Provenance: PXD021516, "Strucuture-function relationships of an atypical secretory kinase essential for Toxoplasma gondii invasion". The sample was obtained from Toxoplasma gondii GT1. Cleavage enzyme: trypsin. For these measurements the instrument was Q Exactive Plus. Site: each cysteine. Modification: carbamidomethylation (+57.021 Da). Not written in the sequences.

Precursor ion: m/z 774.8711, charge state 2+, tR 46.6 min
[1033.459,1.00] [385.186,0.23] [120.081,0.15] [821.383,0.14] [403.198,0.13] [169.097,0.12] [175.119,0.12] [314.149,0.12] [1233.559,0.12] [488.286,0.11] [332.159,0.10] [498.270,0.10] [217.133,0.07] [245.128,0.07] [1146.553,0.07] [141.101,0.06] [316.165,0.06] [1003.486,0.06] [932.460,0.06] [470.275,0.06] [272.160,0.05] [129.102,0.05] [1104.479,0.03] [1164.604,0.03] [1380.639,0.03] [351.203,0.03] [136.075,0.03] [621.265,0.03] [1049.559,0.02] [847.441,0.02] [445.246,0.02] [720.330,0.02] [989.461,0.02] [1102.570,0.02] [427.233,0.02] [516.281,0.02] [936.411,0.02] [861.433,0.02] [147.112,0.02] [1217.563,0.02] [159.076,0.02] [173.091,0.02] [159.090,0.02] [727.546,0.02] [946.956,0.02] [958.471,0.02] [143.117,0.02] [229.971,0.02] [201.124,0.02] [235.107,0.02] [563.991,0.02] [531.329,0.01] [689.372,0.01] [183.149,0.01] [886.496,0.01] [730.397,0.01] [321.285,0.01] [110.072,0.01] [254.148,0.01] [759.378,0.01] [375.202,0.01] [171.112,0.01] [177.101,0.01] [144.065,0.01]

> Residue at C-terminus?
Arginine, written R.

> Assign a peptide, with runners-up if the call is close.
1. APFSIPDTVGEMER (prob. 0.99)

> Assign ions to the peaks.
y9 1033.459, b4-H2O 385.186, F immonium 120.081, y7 821.383, b4 403.198, b2 169.097, y1 175.119, int(PFS-H2O) 314.149, a5 488.286, int(PFS) 332.159, b5-H2O 498.270, int(PF-CO) 217.133, int(PF) 245.128, y10 1146.553, a2 141.101, b3 316.165, y12 1380.639, y5 621.265, int(PFSI) 445.246, y6 720.330, b5 516.281, y8 936.411, int(SI) 201.124, int(FS) 235.107, a4 375.202